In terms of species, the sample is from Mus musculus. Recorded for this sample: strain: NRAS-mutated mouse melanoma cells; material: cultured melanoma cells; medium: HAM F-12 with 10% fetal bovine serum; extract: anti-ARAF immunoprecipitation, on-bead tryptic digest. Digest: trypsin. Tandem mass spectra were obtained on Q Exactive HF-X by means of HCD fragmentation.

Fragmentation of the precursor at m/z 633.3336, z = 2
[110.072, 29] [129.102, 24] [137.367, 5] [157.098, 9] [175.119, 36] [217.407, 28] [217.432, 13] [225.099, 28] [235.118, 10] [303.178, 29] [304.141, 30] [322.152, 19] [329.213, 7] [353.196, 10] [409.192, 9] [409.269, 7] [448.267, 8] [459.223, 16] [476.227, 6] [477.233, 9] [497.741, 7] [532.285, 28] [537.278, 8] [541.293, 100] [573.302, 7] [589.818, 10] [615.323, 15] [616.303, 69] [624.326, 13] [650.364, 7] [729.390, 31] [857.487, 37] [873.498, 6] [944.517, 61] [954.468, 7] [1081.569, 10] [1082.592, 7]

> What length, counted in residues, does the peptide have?
Its length is 11 residues.

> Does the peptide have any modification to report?
No, none.

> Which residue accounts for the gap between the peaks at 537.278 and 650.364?
Gap: 113.086 | Match: leucine or isoleucine (L/I) | Residue mass: 113.084

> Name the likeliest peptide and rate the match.
SPHSKLPSEQR 99%

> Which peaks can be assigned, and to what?
175.119 (y1); 303.178 (y2); 616.303 (y5); 729.390 (y6); 857.487 (y7); 944.517 (y8); 1081.569 (y9); 541.293 (y9++); 589.818 (y10++); 322.152 (b3); 537.278 (b5); 650.364 (b6); 532.285 (y9-H2O++); 304.141 (b3-H2O); 157.098 (a2); 624.326 (precursor-H2O++); 225.099 (internal HS); 235.118 (internal PH); 353.196 (internal HSK); 110.072 (Imm-H)

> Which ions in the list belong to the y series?
y1, y2, y5, y6, y7, y8, y9 and y10.

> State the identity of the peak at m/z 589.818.
m/z: 589.818 | Ion: y10++ | Description: the last 10 residues (PHSKLPSEQR), charge 2+

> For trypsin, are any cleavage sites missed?
1: after K5.